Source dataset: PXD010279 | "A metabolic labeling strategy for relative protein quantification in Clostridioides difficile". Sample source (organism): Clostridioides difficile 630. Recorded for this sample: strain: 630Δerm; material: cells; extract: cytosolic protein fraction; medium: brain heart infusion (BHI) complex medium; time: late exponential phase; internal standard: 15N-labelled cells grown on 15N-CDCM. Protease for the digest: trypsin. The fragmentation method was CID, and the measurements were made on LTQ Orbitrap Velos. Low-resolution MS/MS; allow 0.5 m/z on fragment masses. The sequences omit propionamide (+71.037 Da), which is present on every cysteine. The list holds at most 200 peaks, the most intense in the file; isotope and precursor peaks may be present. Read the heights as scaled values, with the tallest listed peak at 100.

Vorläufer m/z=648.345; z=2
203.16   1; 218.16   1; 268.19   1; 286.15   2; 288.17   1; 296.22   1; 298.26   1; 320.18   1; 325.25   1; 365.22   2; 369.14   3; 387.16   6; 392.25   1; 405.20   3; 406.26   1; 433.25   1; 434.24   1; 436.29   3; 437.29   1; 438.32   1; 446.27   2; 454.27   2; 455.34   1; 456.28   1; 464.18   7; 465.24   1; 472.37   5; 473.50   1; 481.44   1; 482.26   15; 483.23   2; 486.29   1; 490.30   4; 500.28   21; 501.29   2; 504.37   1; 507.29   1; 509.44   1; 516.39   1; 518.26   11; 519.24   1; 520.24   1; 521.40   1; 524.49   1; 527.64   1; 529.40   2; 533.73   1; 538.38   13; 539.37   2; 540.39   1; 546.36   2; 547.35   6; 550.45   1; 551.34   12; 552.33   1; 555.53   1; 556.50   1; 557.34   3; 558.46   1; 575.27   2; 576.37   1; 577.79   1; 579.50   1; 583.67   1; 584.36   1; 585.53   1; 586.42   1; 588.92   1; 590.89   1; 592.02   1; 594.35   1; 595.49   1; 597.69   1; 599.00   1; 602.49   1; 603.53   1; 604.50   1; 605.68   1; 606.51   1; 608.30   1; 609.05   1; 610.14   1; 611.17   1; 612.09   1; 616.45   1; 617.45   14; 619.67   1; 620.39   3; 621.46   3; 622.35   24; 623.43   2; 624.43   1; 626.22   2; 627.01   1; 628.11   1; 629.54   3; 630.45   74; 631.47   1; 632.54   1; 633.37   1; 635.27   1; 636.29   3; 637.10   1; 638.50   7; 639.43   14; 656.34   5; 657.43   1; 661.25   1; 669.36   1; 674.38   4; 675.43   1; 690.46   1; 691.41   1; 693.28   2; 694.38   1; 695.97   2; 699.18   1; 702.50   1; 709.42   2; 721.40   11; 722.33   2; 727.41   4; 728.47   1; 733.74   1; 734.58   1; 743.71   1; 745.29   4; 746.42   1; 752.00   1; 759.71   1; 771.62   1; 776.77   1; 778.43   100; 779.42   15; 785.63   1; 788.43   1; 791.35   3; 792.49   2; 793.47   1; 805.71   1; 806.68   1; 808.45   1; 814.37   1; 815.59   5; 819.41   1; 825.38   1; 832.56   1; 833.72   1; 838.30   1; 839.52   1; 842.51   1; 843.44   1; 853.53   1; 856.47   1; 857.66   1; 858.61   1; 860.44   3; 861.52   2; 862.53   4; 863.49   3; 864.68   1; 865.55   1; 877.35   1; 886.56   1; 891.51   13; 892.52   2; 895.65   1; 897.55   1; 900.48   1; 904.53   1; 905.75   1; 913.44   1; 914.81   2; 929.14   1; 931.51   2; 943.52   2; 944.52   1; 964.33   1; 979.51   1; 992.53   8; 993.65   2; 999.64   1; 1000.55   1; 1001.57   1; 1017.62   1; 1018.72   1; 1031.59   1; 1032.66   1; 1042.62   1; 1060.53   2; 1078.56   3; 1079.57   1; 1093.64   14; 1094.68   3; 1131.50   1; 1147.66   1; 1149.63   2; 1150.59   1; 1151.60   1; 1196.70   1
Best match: TTTTIGVADAFAK
How sure: 99%
Could also be: none close
Modified residues: none; Molecular formula: C57H94N14O20; Calculated monoisotopic mass: 1294.6769 Da; Intensity explained: 54%; Bond coverage: 10 of 12; Protein match: Formate--tetrahydrofolate ligase (fhs, Q189R2); Protein's organism: Clostridioides difficile; Neutral mass: 1294.675 Da; Order not fixed by the main ion series: A12-K13
What each peak is: y3 365.22, b4-H2O 387.16, b4 405.20, b4 isotope 406.26, y4 436.29, y4 isotope 437.29, a5 490.30, b5-H2O 500.28, b5-H2O isotope 501.29, b5 518.26, b5 isotope 519.24, y11-H2O++ 538.38, y5 551.34, y5 isotope 552.33, b6-H2O 557.34, b6-H2O isotope 558.46, b6 575.27, b6 isotope 576.37, y6 622.35, y6 isotope 623.43, precursor-H2O++ 639.43, b7-H2O 656.34, b7-H2O isotope 657.43, b7 674.38, b7 isotope 675.43, y7 721.40, y7 isotope 722.33, b8-H2O 727.41, b8-H2O isotope 728.47, b8 745.29, b8 isotope 746.42, y8 778.43, y8 isotope 779.42, b9 860.44, b9 isotope 861.52, y9 891.51, y9 isotope 892.52, y10 992.53, y10 isotope 993.65, b11 1078.56, b11 isotope 1079.57, y11 1093.64, y11 isotope 1094.68